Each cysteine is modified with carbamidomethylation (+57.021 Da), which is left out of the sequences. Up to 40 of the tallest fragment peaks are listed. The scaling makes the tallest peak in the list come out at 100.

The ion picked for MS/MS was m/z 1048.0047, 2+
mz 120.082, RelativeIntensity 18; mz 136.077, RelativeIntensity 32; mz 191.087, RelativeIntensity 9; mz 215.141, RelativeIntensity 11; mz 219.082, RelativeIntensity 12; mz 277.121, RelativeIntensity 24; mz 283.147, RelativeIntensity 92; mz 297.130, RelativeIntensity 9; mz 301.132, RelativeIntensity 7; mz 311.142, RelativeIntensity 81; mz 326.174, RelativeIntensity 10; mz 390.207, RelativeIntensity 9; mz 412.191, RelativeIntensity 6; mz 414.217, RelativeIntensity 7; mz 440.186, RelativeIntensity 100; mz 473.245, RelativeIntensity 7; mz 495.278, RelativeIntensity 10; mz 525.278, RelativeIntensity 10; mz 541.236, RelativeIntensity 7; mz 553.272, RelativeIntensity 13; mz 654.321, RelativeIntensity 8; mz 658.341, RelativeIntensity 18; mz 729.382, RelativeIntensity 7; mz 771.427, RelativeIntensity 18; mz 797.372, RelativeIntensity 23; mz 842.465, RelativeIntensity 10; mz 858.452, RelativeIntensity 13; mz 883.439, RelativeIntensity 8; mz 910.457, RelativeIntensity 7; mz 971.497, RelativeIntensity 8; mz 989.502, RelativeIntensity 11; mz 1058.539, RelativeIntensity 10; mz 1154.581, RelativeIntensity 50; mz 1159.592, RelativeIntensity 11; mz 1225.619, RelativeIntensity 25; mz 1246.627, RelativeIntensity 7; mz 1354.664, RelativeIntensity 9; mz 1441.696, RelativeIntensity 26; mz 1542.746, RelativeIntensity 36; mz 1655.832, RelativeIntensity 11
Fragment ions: 297.130 is y2, 797.372 is y6, 910.457 is y7, 1154.581 is y9, 1225.619 is y10, 1354.664 is y11, 1441.696 is y12, 1542.746 is y13, 1655.832 is y14, 311.142 is b2, 440.186 is b3, 553.272 is b4, 654.321 is b5, 283.147 is a2, 412.191 is a3, 525.278 is a4, 191.087 is internal-SM-CO, 215.141 is internal-IT, 219.082 is internal-SM, 277.121 is internal-FE, 301.132 is internal-HY, 390.207 is internal-FEI, 414.217 is internal-LHY, 495.278 is internal-PFLH, 658.341 is internal-PFLHY, 771.427 is internal-PFLHYL, 120.082 is imm(F), 136.077 is imm(Y)
Sequences that fit: {"YFEITSEAPFLHYLSMF": "high"}
PTMs: none; Monoisotopic mass: 2093.9809 Da; Precursor error: +6.7 ppm; Cleavages seen: 10 of 16; Observed mass: 2093.995 Da; Order taken from the database: Y1-F2, P9-F10, H12-S15, M16-F17

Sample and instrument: Organism of origin: Homo sapiens. These are HCD spectra.